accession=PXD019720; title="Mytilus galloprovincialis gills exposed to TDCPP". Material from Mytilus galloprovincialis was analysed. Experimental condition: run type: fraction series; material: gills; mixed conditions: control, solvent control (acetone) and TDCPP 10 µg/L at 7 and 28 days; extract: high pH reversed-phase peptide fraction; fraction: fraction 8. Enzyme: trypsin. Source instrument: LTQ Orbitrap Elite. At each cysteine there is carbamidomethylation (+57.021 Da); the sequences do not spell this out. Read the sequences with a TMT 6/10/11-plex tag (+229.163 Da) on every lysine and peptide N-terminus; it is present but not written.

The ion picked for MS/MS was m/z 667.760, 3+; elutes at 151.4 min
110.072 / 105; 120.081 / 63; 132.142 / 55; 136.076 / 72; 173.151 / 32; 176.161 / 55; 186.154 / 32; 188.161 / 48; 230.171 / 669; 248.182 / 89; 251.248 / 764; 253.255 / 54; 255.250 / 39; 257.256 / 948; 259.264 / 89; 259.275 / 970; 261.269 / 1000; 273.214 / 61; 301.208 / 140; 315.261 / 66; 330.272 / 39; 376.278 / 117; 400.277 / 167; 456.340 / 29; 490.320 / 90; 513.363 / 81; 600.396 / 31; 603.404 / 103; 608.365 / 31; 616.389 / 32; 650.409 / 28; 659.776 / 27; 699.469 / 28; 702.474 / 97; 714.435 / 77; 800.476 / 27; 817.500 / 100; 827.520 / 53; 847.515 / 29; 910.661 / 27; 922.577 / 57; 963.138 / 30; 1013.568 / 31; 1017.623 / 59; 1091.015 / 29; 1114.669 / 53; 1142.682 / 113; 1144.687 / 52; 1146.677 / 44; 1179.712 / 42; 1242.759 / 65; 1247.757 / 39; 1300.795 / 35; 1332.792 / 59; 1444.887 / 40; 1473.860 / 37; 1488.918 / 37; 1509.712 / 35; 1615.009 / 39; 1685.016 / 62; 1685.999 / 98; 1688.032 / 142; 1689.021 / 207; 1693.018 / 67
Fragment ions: 376.278 y1; 490.320 y2; 603.404 y3; 702.474 y4; 817.500 y5; 1488.918 y9; 301.208 b1; 400.277 b2; 513.363 b3; 600.396 b4; 714.435 b5; 827.520 b6; 650.409 b8 2+; 800.476 y5-NH3; 273.214 a1; 230.171 tag ion
Top hit: AVISNLKDVLNK (almost certain, 99%)
PTMs: only the fixed ones; Elemental formula: C82[13C]12H164N19[15N]3O24; Calculated monoisotopic mass: 2000.2602 Da; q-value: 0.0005; Measured neutral mass: 2000.258 Da; Stretches of unproven order: none